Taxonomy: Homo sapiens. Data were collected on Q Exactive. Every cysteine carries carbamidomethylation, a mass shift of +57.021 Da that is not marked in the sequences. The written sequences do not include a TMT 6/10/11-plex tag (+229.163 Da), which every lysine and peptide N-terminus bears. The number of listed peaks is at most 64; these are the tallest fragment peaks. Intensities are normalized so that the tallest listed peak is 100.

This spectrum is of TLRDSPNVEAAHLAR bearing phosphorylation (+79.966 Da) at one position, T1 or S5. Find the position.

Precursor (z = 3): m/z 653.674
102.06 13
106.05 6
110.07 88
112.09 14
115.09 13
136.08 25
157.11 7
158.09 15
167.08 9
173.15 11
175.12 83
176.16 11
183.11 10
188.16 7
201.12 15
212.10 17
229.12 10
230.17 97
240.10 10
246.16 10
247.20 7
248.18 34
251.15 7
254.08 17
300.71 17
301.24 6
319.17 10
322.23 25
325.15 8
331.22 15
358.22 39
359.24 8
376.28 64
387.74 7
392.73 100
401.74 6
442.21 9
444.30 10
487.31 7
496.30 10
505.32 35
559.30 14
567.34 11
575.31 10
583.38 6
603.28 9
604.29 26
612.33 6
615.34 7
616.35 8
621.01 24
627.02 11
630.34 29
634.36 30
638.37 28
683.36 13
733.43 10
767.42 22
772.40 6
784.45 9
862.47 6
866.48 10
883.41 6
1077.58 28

It sits on S5: TLRDS[+79.9663]PNVEAAHLAR. Looking at b3^2 at 300.71, b1 at 331.22 and b4^2 at 358.22, the match is with S5, not with T1.

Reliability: confident
Ion assignments: 102.06 = imm(E), 110.07 = imm(H), 112.09 = imm(R-17), 157.11 = y1-18, 158.09 = y1-17, 175.12 = y1, 201.12 = int. VE-28, 212.10 = int. PN, 229.12 = int. VE, 230.17 = whole tag, 246.16 = y2, 251.15 = int. HL, 300.71 = b3^2, 331.22 = b1, 358.22 = b4^2, 359.24 = y3, 392.73 = b5-98^2, 444.30 = b2, 496.30 = y4, 567.34 = y5, 583.38 = b3-17, 612.33 = b9-98^2, 621.01 = precursor-98^3, 638.37 = y6, 767.42 = y7, 784.45 = b5-98, 866.48 = y8, 1077.58 = y10